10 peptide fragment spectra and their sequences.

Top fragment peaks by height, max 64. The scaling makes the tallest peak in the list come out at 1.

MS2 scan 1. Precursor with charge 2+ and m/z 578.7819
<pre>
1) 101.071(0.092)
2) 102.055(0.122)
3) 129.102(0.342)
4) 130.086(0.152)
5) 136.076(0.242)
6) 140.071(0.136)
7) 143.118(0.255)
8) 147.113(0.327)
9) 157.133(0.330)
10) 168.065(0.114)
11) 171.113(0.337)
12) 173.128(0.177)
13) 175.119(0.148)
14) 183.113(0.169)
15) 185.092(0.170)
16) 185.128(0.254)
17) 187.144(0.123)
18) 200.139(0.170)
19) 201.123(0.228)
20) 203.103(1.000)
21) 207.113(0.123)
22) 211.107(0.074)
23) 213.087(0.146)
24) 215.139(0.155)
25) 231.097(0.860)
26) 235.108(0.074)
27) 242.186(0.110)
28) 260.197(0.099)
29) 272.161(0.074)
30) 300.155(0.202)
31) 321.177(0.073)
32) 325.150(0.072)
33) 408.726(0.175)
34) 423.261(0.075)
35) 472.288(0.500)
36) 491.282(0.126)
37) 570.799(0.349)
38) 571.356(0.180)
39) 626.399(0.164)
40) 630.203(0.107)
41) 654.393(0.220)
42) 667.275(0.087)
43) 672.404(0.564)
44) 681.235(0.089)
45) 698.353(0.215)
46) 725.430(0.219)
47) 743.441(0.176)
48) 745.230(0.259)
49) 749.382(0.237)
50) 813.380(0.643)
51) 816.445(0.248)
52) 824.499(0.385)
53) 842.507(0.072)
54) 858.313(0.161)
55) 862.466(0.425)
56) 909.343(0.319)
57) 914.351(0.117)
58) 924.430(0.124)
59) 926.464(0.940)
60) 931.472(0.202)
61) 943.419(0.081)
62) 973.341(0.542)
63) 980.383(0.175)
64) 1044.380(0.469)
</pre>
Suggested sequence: TEIDM[Oxidation]QYIK
Conf.: 99%
Precursor neutral mass: 1155.549 Da
Identified fragments: 101.071 -> imm(Q) | 102.055 -> imm(E) | 129.102 -> y(1)-H2O | 130.086 -> y(1)-NH3 | 136.076 -> imm(Y) | 147.113 -> y(1) | 203.103 -> a(2) | 213.087 -> b(2)-H2O | 231.097 -> b(2) | 242.186 -> y(2)-H2O | 260.197 -> y(2) | 423.261 -> y(3) | 698.353 -> y(5) | 749.382 -> y(6)-CH4SO | 813.380 -> y(6) | 862.466 -> y(7)-CH4SO | 926.464 -> y(7)

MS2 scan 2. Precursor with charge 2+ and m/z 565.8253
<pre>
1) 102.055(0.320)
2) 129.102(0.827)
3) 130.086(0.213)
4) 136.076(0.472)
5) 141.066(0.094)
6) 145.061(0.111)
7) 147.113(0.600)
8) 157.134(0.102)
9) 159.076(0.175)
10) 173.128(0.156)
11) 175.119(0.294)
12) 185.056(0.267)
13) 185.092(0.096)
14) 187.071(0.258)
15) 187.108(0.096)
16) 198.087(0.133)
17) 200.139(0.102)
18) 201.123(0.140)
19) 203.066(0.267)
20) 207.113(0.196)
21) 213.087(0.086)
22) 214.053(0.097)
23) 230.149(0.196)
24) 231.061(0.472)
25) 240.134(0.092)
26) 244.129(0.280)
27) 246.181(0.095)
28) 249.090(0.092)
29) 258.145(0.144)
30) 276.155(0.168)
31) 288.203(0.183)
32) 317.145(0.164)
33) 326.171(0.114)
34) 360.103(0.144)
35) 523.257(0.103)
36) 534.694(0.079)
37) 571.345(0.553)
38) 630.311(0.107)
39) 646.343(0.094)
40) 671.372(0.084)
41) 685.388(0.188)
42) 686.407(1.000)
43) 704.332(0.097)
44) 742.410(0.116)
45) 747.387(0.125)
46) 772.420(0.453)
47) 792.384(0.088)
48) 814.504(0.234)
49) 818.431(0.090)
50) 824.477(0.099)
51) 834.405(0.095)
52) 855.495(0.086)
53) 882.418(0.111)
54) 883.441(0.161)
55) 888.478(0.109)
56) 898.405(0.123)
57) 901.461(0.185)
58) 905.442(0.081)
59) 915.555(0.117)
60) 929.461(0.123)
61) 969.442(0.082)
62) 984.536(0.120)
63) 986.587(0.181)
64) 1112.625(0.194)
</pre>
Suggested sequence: GSATKPLSIEK
Conf.: 99%
Precursor neutral mass: 1129.636 Da
Identified fragments: 102.055 -> imm(E) | 129.102 -> y(1)-H2O | 130.086 -> y(1)-NH3 | 145.061 -> b(2) | 147.113 -> y(1) | 198.087 -> b(3)-H2O | 258.145 -> y(2)-H2O | 276.155 -> y(2) | 317.145 -> b(4) | 571.345 -> y(5)-H2O | 686.407 -> y(6) | 742.410 -> b(8) | 814.504 -> y(7) | 855.495 -> b(9) | 915.555 -> y(8) | 984.536 -> b(10) | 986.587 -> y(9)

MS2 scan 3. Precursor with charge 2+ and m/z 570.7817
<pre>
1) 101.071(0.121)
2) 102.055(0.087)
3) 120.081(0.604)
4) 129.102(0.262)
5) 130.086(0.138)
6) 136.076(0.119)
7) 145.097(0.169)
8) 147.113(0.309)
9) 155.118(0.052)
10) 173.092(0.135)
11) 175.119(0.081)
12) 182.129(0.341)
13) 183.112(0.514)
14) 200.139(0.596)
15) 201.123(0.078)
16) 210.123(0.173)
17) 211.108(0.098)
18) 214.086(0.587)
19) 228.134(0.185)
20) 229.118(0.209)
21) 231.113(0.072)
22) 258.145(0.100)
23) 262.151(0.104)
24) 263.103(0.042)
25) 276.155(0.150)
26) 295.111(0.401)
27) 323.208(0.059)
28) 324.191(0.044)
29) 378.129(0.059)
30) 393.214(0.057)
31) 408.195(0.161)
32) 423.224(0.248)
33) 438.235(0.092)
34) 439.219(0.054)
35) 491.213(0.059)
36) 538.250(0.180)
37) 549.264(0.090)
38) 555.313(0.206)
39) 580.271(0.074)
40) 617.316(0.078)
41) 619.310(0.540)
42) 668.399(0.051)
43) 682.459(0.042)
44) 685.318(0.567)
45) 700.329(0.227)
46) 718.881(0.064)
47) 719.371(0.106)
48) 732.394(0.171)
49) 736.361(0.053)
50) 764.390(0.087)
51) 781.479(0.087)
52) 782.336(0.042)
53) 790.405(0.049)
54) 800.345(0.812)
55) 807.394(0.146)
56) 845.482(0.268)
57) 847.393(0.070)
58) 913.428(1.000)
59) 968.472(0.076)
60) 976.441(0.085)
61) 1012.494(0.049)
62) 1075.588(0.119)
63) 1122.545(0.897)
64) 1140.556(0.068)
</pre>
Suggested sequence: QVLDFDFEK
Conf.: 99%
Precursor neutral mass: 1139.549 Da
Identified fragments: 101.071 -> a(1) | 102.055 -> imm(E) | 120.081 -> imm(F) | 129.102 -> y(1)-H2O | 130.086 -> y(1)-NH3 | 147.113 -> y(1) | 200.139 -> a(2) | 201.123 -> int. LD-CO | 210.123 -> b(2)-H2O | 211.108 -> b(2)-NH3 | 228.134 -> b(2) | 229.118 -> int. LD | 258.145 -> y(2)-H2O | 263.103 -> int. DF | 276.155 -> y(2) | 323.208 -> b(3)-H2O | 324.191 -> b(3)-NH3 | 378.129 -> int. DFD | 423.224 -> y(3) | 438.235 -> b(4)-H2O | 439.219 -> b(4)-NH3 | 491.213 -> int. LDFD | 538.250 -> y(4) | 685.318 -> y(5) | 700.329 -> b(6)-H2O | 782.336 -> y(6)-H2O | 800.345 -> y(6) | 847.393 -> b(7)-H2O | 913.428 -> y(7) | 976.441 -> b(8)-H2O | 1012.494 -> y(8) | 1140.556 -> parent

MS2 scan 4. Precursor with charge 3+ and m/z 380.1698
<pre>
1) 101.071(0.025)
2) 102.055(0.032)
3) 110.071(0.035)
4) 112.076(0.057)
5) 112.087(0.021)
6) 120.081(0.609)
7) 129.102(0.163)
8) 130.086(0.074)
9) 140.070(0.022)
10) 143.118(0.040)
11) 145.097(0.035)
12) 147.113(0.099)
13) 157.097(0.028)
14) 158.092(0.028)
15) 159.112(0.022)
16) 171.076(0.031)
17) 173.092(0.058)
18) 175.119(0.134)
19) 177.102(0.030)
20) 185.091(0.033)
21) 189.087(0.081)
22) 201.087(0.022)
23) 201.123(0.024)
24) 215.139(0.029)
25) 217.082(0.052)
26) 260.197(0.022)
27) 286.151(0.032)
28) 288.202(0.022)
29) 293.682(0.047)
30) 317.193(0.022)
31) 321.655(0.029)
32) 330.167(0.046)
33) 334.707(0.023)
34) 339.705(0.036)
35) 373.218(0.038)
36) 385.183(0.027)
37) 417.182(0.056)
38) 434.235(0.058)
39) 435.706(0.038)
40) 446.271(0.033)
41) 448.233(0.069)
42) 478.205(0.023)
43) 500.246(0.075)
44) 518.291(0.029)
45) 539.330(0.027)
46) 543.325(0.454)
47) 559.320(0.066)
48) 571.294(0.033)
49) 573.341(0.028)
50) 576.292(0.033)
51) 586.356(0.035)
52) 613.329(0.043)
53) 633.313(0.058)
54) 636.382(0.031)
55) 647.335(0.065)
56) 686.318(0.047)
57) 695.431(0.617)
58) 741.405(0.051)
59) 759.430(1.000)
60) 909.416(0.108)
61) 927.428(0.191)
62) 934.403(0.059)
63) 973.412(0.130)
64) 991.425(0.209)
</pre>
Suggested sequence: FGTM[Oxidation]DHSATR
Conf.: 99%
Precursor neutral mass: 1137.488 Da
Identified fragments: 110.071 -> imm(H) | 112.087 -> imm(R-NH3) | 120.081 -> imm(F) | 158.092 -> y(1)-NH3 | 175.119 -> y(1) | 177.102 -> a(2) | 286.151 -> y(5)^2+ | 385.183 -> y(7)-CH4SO^2+ | 417.182 -> y(7)^2+ | 434.235 -> y(4) | 571.294 -> y(5) | 686.318 -> y(6) | 927.428 -> y(9)-CH4SO | 934.403 -> y(8) | 973.412 -> y(9)-H2O | 991.425 -> y(9)

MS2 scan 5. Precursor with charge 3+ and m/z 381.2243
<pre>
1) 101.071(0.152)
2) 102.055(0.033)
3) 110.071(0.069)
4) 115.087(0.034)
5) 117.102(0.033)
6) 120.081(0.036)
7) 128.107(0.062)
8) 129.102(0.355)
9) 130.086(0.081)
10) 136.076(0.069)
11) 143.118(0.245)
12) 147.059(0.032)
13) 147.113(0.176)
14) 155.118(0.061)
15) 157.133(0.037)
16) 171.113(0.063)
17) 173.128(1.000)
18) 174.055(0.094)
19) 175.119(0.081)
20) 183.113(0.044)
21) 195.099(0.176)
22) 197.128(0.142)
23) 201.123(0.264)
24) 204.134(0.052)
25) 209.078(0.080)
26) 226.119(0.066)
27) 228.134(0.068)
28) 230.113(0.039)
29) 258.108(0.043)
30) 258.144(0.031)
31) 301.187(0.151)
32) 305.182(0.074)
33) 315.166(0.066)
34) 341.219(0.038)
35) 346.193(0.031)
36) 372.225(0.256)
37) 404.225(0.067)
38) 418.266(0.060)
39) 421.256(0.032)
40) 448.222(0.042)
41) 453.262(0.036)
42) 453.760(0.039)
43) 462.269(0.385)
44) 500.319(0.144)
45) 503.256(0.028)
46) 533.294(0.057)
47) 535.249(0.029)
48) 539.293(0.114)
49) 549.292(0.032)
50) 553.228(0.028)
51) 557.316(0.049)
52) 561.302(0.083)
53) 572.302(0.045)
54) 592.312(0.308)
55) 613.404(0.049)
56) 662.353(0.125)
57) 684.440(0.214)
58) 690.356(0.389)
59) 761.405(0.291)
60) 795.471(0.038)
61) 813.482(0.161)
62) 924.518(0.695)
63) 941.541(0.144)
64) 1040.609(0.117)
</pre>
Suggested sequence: TVQEAIKPQK
Conf.: 99%
Precursor neutral mass: 1140.651 Da
Identified fragments: 101.071 -> imm(Q) | 102.055 -> imm(E) | 129.102 -> y(1)-H2O | 130.086 -> y(1)-NH3 | 147.113 -> y(1) | 173.128 -> a(2) | 183.113 -> b(2)-H2O | 201.123 -> b(2) | 226.119 -> int. PQ | 228.134 -> int. VQ | 230.113 -> int. QE-CO | 258.108 -> int. QE | 258.144 -> y(2)-NH3 | 301.187 -> a(3) | 372.225 -> y(3) | 462.269 -> y(8)-H2O^2+ | 500.319 -> y(4) | 613.404 -> y(5) | 684.440 -> y(6) | 795.471 -> y(7)-H2O | 813.482 -> y(7) | 924.518 -> y(8)-NH3 | 941.541 -> y(8) | 1040.609 -> y(9)

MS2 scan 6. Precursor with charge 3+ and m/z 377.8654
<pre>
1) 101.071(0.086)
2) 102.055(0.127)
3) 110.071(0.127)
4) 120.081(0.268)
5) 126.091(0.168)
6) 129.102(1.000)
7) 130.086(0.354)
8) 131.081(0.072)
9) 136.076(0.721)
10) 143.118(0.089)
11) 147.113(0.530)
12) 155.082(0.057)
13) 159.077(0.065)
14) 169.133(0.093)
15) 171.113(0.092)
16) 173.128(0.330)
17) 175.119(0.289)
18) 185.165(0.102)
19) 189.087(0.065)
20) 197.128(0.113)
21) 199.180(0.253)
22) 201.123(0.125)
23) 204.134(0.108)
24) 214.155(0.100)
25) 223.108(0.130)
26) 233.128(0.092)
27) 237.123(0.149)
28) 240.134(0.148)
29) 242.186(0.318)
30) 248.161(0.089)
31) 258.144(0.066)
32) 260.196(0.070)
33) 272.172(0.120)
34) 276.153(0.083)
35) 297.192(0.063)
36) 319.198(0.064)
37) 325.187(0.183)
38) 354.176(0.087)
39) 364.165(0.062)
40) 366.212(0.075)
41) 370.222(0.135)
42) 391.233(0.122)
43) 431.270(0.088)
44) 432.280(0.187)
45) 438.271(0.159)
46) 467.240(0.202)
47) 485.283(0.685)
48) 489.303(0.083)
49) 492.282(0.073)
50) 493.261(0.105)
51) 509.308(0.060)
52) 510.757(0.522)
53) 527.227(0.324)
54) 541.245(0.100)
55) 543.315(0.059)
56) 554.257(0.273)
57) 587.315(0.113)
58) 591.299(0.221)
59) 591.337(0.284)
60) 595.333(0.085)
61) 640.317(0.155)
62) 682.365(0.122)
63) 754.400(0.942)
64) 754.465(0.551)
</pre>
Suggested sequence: QKNPGDTPFK
Conf.: 90%
Precursor neutral mass: 1130.574 Da
Identified fragments: 101.071 -> a(1) | 120.081 -> b(2)-H2O^2+ | 129.102 -> y(1)-H2O | 130.086 -> y(1)-NH3 | 147.113 -> y(1) | 240.134 -> b(2)-NH3 | 354.176 -> b(3)-NH3 | 391.233 -> y(3) | 492.282 -> y(4) | 493.261 -> y(9)-H2O^2+ | 640.317 -> b(6)

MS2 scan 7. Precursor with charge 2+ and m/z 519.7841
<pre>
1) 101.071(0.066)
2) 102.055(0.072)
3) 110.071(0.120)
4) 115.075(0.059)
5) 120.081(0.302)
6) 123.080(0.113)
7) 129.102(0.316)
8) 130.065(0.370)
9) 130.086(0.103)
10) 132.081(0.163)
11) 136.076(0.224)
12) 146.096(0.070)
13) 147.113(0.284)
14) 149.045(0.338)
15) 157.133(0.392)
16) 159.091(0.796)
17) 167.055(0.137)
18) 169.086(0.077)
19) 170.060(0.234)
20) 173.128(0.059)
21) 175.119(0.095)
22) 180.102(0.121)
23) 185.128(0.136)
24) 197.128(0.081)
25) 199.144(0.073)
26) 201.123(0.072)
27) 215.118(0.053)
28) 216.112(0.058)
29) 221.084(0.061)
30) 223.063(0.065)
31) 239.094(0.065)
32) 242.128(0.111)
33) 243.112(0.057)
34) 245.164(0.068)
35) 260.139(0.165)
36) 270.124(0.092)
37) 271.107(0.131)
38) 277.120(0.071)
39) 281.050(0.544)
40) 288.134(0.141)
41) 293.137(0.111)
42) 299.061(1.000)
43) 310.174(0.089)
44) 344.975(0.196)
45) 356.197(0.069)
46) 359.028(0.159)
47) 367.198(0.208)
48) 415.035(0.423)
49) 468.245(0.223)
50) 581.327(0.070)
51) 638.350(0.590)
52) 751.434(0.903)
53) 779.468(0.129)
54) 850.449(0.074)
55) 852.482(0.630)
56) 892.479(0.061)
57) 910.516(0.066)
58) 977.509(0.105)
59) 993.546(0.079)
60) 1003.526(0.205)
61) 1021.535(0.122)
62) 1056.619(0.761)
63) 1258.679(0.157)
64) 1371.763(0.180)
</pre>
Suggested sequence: WTLGLTGYK
Conf.: 99%
Precursor neutral mass: 1037.554 Da
Identified fragments: 129.102 -> y(1)-H2O | 130.086 -> y(1)-NH3 | 136.076 -> imm(Y) | 147.113 -> y(1) | 159.091 -> imm(W) | 260.139 -> a(2) | 270.124 -> b(2)-H2O | 288.134 -> b(2) | 310.174 -> y(2) | 367.198 -> y(3) | 468.245 -> y(4) | 581.327 -> y(5) | 638.350 -> y(6) | 751.434 -> y(7) | 852.482 -> y(8)

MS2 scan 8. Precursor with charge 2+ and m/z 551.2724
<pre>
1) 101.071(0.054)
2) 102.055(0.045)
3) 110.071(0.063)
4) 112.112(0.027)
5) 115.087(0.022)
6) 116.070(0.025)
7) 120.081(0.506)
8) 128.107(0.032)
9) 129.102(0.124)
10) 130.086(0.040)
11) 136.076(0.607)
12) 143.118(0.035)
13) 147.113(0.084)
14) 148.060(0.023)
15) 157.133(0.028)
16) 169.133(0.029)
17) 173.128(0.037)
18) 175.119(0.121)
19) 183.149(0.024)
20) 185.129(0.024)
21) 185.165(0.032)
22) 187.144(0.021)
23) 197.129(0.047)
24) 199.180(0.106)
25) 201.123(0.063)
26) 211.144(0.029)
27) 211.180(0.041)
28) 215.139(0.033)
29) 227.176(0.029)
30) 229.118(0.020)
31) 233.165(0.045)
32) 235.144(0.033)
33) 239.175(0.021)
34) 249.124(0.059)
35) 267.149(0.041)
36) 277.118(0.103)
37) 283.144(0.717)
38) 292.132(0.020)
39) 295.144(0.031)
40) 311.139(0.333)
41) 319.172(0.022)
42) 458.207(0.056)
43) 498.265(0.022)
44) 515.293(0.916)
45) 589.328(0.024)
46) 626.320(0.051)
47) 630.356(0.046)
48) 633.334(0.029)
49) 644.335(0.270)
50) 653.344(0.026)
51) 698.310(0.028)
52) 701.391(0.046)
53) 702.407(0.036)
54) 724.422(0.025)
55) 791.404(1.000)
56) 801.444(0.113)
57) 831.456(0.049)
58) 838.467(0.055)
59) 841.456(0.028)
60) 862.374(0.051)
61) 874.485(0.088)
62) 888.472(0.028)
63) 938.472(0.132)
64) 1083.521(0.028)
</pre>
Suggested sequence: YFFEPVSGR
Conf.: 99%
Precursor neutral mass: 1100.530 Da
Identified fragments: 102.055 -> imm(E) | 120.081 -> imm(F) | 136.076 -> imm(Y) | 169.133 -> int. PV-CO | 175.119 -> y(1) | 197.129 -> int. PV | 249.124 -> int. FE-CO | 267.149 -> int. FF-CO | 277.118 -> int. FE | 283.144 -> a(2) | 295.144 -> int. FF | 311.139 -> b(2) | 319.172 -> y(3) | 458.207 -> b(3) | 498.265 -> y(5)-NH3 | 515.293 -> y(5) | 626.320 -> y(6)-H2O | 644.335 -> y(6) | 791.404 -> y(7) | 938.472 -> y(8)

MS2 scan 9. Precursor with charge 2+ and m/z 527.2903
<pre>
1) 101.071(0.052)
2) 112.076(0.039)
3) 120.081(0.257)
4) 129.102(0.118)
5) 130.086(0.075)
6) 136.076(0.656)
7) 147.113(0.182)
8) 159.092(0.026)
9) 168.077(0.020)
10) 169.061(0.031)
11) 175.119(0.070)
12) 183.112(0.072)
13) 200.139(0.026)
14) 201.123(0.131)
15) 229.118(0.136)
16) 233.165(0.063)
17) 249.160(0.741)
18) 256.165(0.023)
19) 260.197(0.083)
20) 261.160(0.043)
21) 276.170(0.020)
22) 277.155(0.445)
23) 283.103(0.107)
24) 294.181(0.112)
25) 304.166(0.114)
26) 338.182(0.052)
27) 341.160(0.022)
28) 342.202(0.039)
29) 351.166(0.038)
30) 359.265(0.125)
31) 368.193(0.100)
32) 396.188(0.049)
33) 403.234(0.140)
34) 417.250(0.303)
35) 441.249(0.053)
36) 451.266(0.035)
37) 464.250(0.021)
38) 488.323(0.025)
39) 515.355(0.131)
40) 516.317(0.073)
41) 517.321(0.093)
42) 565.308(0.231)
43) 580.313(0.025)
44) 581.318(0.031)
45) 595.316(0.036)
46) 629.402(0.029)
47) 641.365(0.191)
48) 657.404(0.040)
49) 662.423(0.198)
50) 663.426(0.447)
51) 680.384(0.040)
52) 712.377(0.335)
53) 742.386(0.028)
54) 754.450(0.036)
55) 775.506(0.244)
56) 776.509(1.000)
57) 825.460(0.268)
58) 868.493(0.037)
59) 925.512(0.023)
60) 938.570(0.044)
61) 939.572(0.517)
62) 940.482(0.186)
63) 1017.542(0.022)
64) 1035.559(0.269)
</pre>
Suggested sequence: LDLFNLYR
Conf.: 99%
Precursor neutral mass: 1052.566 Da
Identified fragments: 120.081 -> imm(F) | 136.076 -> imm(Y) | 175.119 -> y(1) | 201.123 -> a(2) | 229.118 -> b(2) | 338.182 -> y(2) | 342.202 -> b(3) | 451.266 -> y(3) | 565.308 -> y(4) | 712.377 -> y(5) | 825.460 -> y(6) | 940.482 -> y(7)
Another precursor seems to contribute: QGNILSFFK (2+, m/z 527.29): 147.113 -> y(1) | 294.181 -> y(2) | 441.249 -> y(3) | 641.365 -> y(5) | 754.450 -> y(6) | 868.493 -> y(7) | 925.512 -> y(8)

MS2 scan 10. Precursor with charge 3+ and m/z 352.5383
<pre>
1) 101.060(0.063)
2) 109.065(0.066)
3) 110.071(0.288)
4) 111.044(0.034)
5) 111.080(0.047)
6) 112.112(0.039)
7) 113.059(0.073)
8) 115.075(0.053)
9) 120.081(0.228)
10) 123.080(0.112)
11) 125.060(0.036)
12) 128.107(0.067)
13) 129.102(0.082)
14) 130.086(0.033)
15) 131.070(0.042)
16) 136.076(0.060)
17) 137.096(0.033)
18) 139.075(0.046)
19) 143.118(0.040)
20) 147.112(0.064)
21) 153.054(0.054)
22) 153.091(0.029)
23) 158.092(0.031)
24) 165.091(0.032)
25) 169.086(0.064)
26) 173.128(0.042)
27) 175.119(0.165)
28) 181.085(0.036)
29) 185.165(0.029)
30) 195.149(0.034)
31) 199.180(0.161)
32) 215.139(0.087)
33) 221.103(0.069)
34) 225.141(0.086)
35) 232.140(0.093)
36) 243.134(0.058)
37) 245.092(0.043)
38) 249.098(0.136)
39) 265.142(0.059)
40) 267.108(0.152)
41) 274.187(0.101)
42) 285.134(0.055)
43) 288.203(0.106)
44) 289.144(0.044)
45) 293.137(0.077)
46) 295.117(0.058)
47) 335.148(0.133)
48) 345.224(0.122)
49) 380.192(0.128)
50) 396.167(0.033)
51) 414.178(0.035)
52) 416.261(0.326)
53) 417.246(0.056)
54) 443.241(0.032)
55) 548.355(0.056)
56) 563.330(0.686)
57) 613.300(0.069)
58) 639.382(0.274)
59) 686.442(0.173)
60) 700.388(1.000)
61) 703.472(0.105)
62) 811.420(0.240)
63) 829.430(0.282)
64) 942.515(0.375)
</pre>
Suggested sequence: IIEHFALGR
Conf.: 99%
Precursor neutral mass: 1054.593 Da
Identified fragments: 110.071 -> imm(H) | 120.081 -> imm(F) | 158.092 -> y(1)-NH3 | 175.119 -> y(1) | 199.180 -> a(2) | 215.139 -> int. IE-CO | 232.140 -> y(2) | 243.134 -> int. IE | 249.098 -> int. EH-H2O | 267.108 -> int. EH | 285.134 -> int. HF | 345.224 -> y(3) | 380.192 -> int. IEH | 396.167 -> int. EHF-H2O | 414.178 -> int. EHF | 416.261 -> y(4) | 563.330 -> y(5) | 700.388 -> y(6) | 811.420 -> y(7)-H2O | 829.430 -> y(7) | 942.515 -> y(8)

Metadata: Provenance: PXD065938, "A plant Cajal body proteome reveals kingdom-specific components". Sample: Nicotiana benthamiana. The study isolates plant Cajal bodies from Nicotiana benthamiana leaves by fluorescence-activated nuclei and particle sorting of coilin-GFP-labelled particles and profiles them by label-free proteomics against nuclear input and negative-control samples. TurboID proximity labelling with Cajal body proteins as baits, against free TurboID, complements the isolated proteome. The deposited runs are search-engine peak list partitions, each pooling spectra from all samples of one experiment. Digestion was done with trypsin. Fragments with a clear isotope pattern were recalculated as singly charged ions.